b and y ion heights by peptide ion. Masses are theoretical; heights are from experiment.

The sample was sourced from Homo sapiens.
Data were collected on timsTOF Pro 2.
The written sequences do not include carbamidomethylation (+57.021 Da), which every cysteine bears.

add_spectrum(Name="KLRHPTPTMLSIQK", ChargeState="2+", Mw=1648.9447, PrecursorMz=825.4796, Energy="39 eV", peaks=[(475.2875,100,"y4"),(719.4120,72,"y6"),(917.5125,96,"y8"),(1062.5876,100,"b9"),(1115.6129,58,"y10"),(1175.6718,56,"b10")])

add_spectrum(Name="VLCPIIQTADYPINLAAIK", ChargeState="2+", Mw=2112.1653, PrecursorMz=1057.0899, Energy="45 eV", peaks=[(260.1969,68,"y2"),(331.2340,78,"y3"),(373.1904,53,"b3"),(402.2711,71,"y4"),(470.2432,51,"b4"),(515.3552,37,"y5"),(583.3272,89,"b5"),(629.3981,63,"y6"),(696.4113,89,"b6"),(824.4698,42,"b7"),(839.5349,100,"y8"),(925.5176,54,"b8"),(996.5547,27,"b9"),(1002.5983,60,"y9"),(1111.5817,85,"b10"),(1117.6252,92,"y10"),(1188.6624,31,"y11"),(1274.6449,48,"b11"),(1289.7100,44,"y12"),(1417.7686,57,"y13"),(1484.7817,12,"b13"),(1530.8527,47,"y14")])

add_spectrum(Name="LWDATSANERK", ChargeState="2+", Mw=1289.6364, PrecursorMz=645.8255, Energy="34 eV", peaks=[(415.1976,66,"b3"),(546.2994,64,"y4"),(704.3686,59,"y6"),(805.4163,53,"y7"),(876.4534,76,"y8"),(991.4803,100,"y9"),(1144.5382,54,"b10"),(1177.5596,44,"y10")])

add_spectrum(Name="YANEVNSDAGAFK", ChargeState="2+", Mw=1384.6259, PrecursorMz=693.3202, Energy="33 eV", peaks=[(235.1077,52,"b2"),(294.1812,48,"y2"),(349.1506,48,"b3"),(365.2183,54,"y3"),(422.2398,69,"y4"),(478.1932,51,"b4"),(493.2769,31,"y5"),(577.2617,36,"b5"),(608.3038,46,"y6"),(695.3359,75,"y7"),(809.3788,100,"y8"),(893.3635,45,"b8"),(908.4472,54,"y9"),(1037.4899,25,"y10"),(1092.4592,34,"b11"),(1151.5327,24,"y11"),(1222.5698,34,"y12")])

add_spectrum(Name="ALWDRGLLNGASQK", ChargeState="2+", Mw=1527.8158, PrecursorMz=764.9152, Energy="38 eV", peaks=[(362.2034,100,"y3"),(490.2620,40,"y5"),(604.3049,60,"y6"),(717.3890,35,"y7"),(812.4413,77,"b7"),(830.4730,37,"y8"),(925.5254,44,"b8"),(1039.5684,45,"b9"),(1043.5956,16,"y10"),(1096.5898,56,"b10"),(1158.6226,40,"y11"),(1167.6270,6,"b11"),(1254.6589,40,"b12"),(1344.7019,39,"y12"),(1382.7175,49,"b13")])

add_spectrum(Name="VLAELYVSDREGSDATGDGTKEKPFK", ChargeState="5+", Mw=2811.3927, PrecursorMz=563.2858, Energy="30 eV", peaks=[(213.1598,52,"b2"),(284.1969,45,"b3"),(294.1812,43,"y2"),(388.7369,54,"y6(2+)"),(391.2340,45,"y3"),(413.2395,100,"b4"),(439.2607,62,"y7(2+)"),(467.7715,37,"y8(2+)"),(519.3289,21,"y4"),(525.2849,65,"y9(2+)"),(526.3235,39,"b5"),(553.7957,39,"y10(2+)"),(604.3195,68,"y11(2+)"),(639.8381,37,"y12(2+)"),(648.3715,8,"y5"),(689.3868,19,"b6"),(697.3515,55,"y13(2+)"),(776.4665,47,"y6"),(803.3914,34,"b15(2+)"),(877.5142,9,"y7"),(934.5356,31,"y8"),(990.5142,27,"b9"),(1049.5626,4,"y9"),(1106.5841,25,"y10"),(1207.6317,23,"y11")])

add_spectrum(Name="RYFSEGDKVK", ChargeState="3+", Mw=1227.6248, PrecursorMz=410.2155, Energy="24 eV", peaks=[(246.1812,89,"y2"),(320.1717,57,"b2"),(374.2762,38,"y3"),(467.2401,47,"b3"),(489.3031,42,"y4"),(541.7669,86,"b9(2+)"),(546.3246,100,"y5"),(554.2722,79,"b4"),(675.3672,75,"y6"),(683.3148,31,"b5"),(762.3992,55,"y7"),(855.3632,68,"b7")])

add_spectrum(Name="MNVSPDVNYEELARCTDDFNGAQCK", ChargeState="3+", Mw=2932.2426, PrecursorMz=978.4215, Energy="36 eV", peaks=[(246.0907,50,"b2"),(432.1911,67,"b4"),(743.3392,41,"b7"),(997.9327,100,"b17(2+)"),(1251.5366,96,"y21(2+)"),(1295.0526,73,"y22(2+)"),(1344.5869,86,"y23(2+)")])